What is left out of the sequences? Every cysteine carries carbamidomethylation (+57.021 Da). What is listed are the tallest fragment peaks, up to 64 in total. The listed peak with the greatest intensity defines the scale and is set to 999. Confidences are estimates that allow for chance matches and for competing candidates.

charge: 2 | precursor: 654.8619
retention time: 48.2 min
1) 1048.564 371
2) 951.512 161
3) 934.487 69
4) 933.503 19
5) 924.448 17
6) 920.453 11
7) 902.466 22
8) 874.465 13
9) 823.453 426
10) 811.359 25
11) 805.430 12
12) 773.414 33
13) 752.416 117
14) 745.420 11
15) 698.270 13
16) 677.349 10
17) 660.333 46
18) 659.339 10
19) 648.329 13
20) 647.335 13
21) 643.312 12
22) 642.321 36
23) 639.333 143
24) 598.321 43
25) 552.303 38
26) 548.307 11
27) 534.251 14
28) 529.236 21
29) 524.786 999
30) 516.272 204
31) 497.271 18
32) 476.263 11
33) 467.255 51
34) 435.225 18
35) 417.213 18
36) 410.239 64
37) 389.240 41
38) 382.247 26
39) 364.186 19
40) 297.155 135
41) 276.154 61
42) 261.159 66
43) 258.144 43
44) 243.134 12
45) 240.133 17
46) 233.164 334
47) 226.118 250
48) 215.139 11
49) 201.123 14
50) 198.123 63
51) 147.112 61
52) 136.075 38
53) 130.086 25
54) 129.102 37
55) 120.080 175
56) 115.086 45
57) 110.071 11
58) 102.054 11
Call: LFPQAISYLEK
Posterior probability: 0.99
Competing matches: none found
Mods: none | Theoretical neutral mass: 1307.7125 Da | Precursor error: -2.5 ppm | Share of listed intensity explained: 92% | Bond coverage: 10 of 10 | Measured neutral mass: 1307.709 Da | Order taken from the database: none
What each peak is:
102.054  imm E
120.080  imm F
129.102  y1-H2O
130.086  y1-NH3
136.075  imm Y
147.112  y1
198.123  internal-PQ-CO
201.123  internal-IS
215.139  internal-LE-CO
226.118  internal-PQ
233.164  a2
243.134  internal-LE
258.144  y2-H2O
261.159  b2
276.154  y2
297.155  internal-PQA
364.186  internal-ISY
389.240  y3
410.239  internal-PQAI
435.225  internal-AISY
467.255  y8-H2O 2+
476.263  y8 2+
497.271  internal-PQAIS
516.272  y9-NH3 2+
524.786  y9 2+
552.303  y4
598.321  y10 2+
639.333  y5
660.333  internal-PQAISY
752.416  y6
823.453  y7
902.466  b8-H2O
933.503  y8-H2O
934.487  y8-NH3
951.512  y8
1048.564  y9

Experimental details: The sample: run type: standard. The data were collected using HCD fragmentation. No biological sample was used; the peptides were synthesised.